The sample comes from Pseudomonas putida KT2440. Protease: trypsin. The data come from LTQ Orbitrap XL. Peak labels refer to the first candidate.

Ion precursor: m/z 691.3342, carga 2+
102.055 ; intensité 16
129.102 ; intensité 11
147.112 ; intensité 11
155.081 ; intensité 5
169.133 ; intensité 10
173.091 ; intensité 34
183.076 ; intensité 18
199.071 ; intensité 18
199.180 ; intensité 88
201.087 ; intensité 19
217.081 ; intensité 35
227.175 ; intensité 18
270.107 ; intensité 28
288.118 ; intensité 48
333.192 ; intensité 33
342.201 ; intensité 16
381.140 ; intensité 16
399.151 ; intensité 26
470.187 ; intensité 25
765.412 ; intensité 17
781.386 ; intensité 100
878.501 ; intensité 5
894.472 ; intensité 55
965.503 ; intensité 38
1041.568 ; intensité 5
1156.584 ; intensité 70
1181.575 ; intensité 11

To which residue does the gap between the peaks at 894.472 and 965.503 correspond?
The residue mass of alanine (A) is 71.037, which matches the gap of 71.031.

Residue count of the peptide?
12 residues.

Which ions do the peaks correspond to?
147.112: y1 | 333.192: y2 | 781.386: y6 | 894.472: y7 | 965.503: y8 | 1181.575: y10 | 201.087: b2 | 288.118: b3 | 129.102: y1-H2O | 183.076: b2-H2O | 270.107: b3-H2O | 399.151: b4-H2O | 470.187: b5-H2O | 102.055: a1 | 173.091: a2 | 199.071: SE-H2O internal | 217.081: SE internal

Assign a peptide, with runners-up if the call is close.
EASEALGYDLWK (0.99)
Probably co-isolated: LIDYLVDEFKK, charge 2, m/z 691.88; its peaks: 227.175: b2 | 342.201: b3 | 765.412: y6 | 878.501: y7 | 1156.584: y9